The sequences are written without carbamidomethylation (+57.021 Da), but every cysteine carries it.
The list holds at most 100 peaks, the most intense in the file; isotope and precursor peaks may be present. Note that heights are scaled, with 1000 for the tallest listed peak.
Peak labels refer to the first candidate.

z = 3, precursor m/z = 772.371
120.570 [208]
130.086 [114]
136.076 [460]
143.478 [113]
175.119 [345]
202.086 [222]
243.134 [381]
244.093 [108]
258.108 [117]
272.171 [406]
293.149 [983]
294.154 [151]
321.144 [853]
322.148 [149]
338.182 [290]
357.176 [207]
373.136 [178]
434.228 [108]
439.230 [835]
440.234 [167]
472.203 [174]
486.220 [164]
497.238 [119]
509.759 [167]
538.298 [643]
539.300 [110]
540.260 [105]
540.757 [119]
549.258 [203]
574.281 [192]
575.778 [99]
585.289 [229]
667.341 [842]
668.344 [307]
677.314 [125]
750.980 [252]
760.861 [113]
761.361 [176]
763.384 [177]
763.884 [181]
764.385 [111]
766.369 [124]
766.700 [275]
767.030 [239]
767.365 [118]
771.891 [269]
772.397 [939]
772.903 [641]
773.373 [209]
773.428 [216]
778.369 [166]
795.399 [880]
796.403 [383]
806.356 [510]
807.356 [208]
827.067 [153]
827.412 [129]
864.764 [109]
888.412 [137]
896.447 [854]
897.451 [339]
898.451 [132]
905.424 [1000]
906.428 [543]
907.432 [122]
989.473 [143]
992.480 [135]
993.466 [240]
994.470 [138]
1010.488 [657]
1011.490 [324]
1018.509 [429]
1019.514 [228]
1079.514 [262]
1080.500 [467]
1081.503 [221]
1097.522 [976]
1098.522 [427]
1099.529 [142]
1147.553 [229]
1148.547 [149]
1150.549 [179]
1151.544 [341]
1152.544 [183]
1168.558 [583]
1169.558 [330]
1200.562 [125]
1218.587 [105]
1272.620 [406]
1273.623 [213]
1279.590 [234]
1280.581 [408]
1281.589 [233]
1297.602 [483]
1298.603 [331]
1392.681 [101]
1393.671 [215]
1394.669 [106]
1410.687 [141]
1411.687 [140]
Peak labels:
- y1 +R, 175.119
- y2 +Y, 338.182
- y3 +T, 439.230
- y4 +V, 538.298
- y5 +E, 667.341
- y6 +Q, 795.399
- y7 +T, 896.447
- y8 +N, 1010.488
- y9 +S, 1097.522
- y10 +A, 1168.558
- y11 +E, 1297.602
- y12 +I, 1410.687
- b2 +[Dimethyl]-YE, 321.144
- b3 +L, 434.228
- b4 +D, 549.258
- b5 +Q, 677.314
- b6 +E, 806.356
- b7 +V, 905.424
- b8 +I, 1018.509
- b9 +E, 1147.553
- b10 +A, 1218.587
- y6-NH3, 778.369
- y8-H2O, 992.480
- y8-NH3, 993.466
- y8-NH3²⁺, 497.238
- y9-H2O, 1079.514
- y9-NH3, 1080.500
- y9-H2O²⁺, 540.260
- y9-NH3²⁺, 540.757
- y10-H2O, 1150.549
- y10-H2O²⁺, 575.778
- y11-H2O, 1279.590
- y11-NH3, 1280.581
- y12-H2O, 1392.681
- y12-NH3, 1393.671
- y17-NH3²⁺, 989.473
- a2, 293.149
- p-H2O³⁺, 766.369
- p-NH3³⁺, 766.700
- int(EL), 243.134
- int(DQ), 244.093
- int(QE), 258.108
- int(LDQ), 357.176
- int(DQE), 373.136
- int(DQEV), 472.203
- int(ELDQ), 486.220
- imm. Y, 136.076
- a2+i, 294.154
- b2+i, 322.148
- y3+i, 440.234
- y4+i, 539.300
- y5+i, 668.344
- p-NH3³⁺+i, 767.030
- p-NH3³⁺+2i, 767.365
- y6+i, 796.403
- b6+i, 807.356
- y7+i, 897.451
- y7+2i, 898.451
- b7+i, 906.428
- b7+2i, 907.432
- y8-NH3+i, 994.470
- y8+i, 1011.490
- b8+i, 1019.514
- y9-NH3+i, 1081.503
- y9+i, 1098.522
- y9+2i, 1099.529
- b9+i, 1148.547
- y10+i, 1169.558
- y11-NH3+i, 1281.589
- y11+i, 1298.603
- y12-NH3+i, 1394.669
- y12+i, 1411.687
Suggested sequence: [Dimethyl]-YELDQEVIEASNTQEVTYR
Match confidence: probable, 90%
Close rivals: none
Modifications: dimethylation on the N-terminus; Chemical formula: C100H155N25O38; Monoisotopic mass: 2314.0965 Da; Intensity explained: 77%; Cleavages seen: 17 of 18; Order not fixed by the main ion series: Y1-E2

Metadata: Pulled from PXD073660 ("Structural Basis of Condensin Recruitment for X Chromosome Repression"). The sample originates from Caenorhabditis elegans. Experimental condition: treatment: BS3 cross-linking; dose: 0.5 mM BS3; extract: in-gel trypsin digest of cross-linked bands. The sample was digested using trypsin. The data come from Orbitrap Ascend.